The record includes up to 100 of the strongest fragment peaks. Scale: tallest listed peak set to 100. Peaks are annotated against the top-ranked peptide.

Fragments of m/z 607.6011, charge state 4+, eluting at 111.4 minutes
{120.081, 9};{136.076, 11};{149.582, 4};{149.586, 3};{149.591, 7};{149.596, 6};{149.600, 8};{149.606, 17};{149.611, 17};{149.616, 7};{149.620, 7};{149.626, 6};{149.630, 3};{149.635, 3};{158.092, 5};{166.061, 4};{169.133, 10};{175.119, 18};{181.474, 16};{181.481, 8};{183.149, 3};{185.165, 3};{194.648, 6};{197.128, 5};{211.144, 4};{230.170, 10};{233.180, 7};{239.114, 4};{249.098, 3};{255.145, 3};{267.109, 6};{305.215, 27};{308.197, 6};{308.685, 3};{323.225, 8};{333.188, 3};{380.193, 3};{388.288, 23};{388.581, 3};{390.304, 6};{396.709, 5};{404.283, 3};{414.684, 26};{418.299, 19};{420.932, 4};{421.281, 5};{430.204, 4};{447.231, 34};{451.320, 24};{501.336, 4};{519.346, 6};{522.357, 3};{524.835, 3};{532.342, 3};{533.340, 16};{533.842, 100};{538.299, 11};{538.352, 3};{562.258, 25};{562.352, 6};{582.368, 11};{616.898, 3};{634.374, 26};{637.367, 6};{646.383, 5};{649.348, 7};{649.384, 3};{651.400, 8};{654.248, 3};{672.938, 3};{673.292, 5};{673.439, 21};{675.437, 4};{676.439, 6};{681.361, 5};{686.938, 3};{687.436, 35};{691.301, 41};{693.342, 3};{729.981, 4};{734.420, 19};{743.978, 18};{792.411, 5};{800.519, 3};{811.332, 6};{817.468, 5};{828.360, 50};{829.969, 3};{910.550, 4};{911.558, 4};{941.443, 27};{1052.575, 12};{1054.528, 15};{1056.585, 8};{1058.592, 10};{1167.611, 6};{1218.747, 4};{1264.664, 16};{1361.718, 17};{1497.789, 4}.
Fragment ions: y1 +R (175.119), y3 +SA (333.188), y4 +N (447.231), y5 +D (562.258), y6 +E (691.301), y7 +H (828.360), y7++ (414.684), y8 +I (941.443), y9 +L (1054.528), y10 +L (1167.611), y11 +P (1264.664), y12 +P (1361.718), y12++ (681.361), b1 +[TMTpro]-L (418.299), b2 +T (519.346), b3 +D (634.374), b4++ +K[TMTpro] (533.842), b5++ +P (582.368), b7++ +PL (687.436), b8++ +L (743.978), b9++ +I (800.519), y1-NH3 (158.092), y4-NH3 (430.204), y6-H2O (673.292), y7-NH3 (811.332), b2-H2O (501.336), b4-H2O++ (524.835), a1 (390.304), PL-CO internal (183.149), PL internal (211.144), HE-CO internal (239.114), HE-H2O internal (249.098), HE internal (267.109), PPL internal (308.197), IHE internal (380.193), PPLL internal (421.281), TDK[TMTpro] internal (649.384), intact tag (305.215)
Top hit: [TMTpro]-LTDK[TMTpro]PPLLIHEDNSAR
Confidence: firm, 99%
Modified residues: a TMTpro tag on the N-terminus and a TMTpro tag on K4; Monoisotopic mass: 2426.3779 Da; Error: -1.1 ppm; Share of listed intensity explained: 57%; Backbone bonds with an ion: 14 of 15; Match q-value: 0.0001; Observed mass: 2426.375 Da

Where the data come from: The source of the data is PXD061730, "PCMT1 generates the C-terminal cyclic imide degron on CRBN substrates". The study covers Homo sapiens and Mus musculus. Experimental condition: run type: fraction series; material: hippocampus; tmt channels: wild type and Crbn knockout mice (4 each); fraction: 14. The digesting enzyme was trypsin. Fragment spectra were generated by HCD and measured on Orbitrap Eclipse.